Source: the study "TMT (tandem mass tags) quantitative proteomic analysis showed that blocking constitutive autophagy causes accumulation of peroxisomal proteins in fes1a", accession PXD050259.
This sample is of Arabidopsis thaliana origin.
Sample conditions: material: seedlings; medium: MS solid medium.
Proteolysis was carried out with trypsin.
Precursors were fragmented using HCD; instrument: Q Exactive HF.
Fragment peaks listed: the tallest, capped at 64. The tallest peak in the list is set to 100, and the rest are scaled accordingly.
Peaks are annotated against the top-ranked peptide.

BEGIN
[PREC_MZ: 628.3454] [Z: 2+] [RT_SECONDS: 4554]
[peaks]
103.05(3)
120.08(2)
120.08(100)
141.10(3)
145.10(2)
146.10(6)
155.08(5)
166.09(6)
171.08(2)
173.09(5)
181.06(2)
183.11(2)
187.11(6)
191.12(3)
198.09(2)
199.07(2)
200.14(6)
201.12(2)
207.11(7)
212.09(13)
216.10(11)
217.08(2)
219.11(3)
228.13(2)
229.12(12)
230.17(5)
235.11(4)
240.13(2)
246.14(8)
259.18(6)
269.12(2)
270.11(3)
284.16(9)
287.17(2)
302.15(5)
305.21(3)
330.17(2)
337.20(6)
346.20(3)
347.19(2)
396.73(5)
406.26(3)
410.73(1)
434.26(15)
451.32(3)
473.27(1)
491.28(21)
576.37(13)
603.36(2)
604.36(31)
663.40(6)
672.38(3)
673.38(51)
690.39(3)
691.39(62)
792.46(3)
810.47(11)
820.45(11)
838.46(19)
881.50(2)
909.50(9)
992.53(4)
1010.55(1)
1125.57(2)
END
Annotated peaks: 246.14: y_2 +NI | 347.19: y_3 +T | 434.26: b_1 +[+304.2071]-E | 491.28: b_2 +G | 604.36: b_3 +L | 691.39: b_4 +S | 838.46: b_5 +F | 909.50: b_6 +A | 1010.55: b_7 +T | 228.13: y_2-H2O | 229.12: y_2-NH3 | 330.17: y_3-NH3 | 473.27: b_2-H2O | 673.38: b_4-H2O | 820.45: b_5-H2O | 992.53: b_7-H2O | 406.26: a_1 | 576.37: a_3 | 663.40: a_4 | 810.47: a_5 | 881.50: a_6 | 145.10: int. AT-CO | 155.08: int. AT-H2O | 173.09: int. AT | 183.11: int. LS-H2O | 191.12: int. FA-CO | 198.09: int. TN-H2O | 201.12: int. LS | 207.11: int. SF-CO | 216.10: int. TN | 219.11: int. FA | 235.11: int. SF | 120.08: imm. F | 305.21: intact tag
Top candidate: [+304.2071]-EGLSFATNI
Probability: 99%
Mods: a TMTpro tag on the N-terminus
Chemical formula: C50[13C]7H91N11[15N]2O18
Monoisotopic mass: 1254.6781 Da
Error: -1.4 ppm
Cleavages seen: 7 of 8
Order not fixed by the main ion series: N8-I9